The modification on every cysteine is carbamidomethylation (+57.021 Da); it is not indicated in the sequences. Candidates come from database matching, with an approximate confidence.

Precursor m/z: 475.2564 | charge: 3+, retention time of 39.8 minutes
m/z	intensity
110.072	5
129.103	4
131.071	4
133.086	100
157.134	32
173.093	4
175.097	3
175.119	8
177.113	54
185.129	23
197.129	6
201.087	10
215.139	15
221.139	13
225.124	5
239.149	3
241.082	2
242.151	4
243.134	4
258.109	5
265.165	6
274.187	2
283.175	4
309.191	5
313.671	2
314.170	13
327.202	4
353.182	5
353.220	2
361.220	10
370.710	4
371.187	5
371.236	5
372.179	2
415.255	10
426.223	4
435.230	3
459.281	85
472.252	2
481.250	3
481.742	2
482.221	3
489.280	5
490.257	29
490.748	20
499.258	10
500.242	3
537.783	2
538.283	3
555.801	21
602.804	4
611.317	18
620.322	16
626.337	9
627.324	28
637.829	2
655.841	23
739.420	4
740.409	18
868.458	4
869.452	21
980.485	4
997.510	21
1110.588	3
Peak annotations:
- 110.07: immonium H
- 157.13: a(2)
- 173.09: int AE-CO
- 175.12: y(1)
- 185.13: b(2)
- 201.09: int AE
- 215.14: int EI-CO
- 225.12: int EI-H2O
- 242.15: int IQ
- 243.13: int EI
- 258.11: int QE
- 274.19: y(2)
- 314.17: b(3)
- 361.22: y(3)
- 370.71: y(6)²⁺
- 426.22: y(7)-H2O²⁺
- 435.23: y(7)²⁺
- 472.25: y(4)-H2O
- 490.75: y(8)-NH3²⁺
- 499.26: y(8)²⁺
- 538.28: b(5)-NH3
- 555.80: y(9)²⁺
- 611.32: y(10)-H2O²⁺
- 620.32: y(10)²⁺
- 627.32: y(5)
- 655.84: y(11)²⁺
- 740.41: y(6)
- 869.45: y(7)
- 980.49: y(8)-NH3
- 997.51: y(8)
- 1110.59: y(9)
What it could be:
* LAEIQELHQ(+0.98)SVR, 98%
PTMs: deamidation on Q9; Calculated monoisotopic mass: 1422.7467 Da; Mass error: +0.5 ppm; Explained intensity: 47%; Protein: Coiled-coil domain-containing protein 22 (CCDC22, O60826); Organism: Homo sapiens; Measured neutral mass: 1422.747 Da; Residues whose order the peaks leave open: H8-Q9

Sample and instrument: The sample was obtained from Homo sapiens. Proteolysis: trypsin. Fragmented using HCD.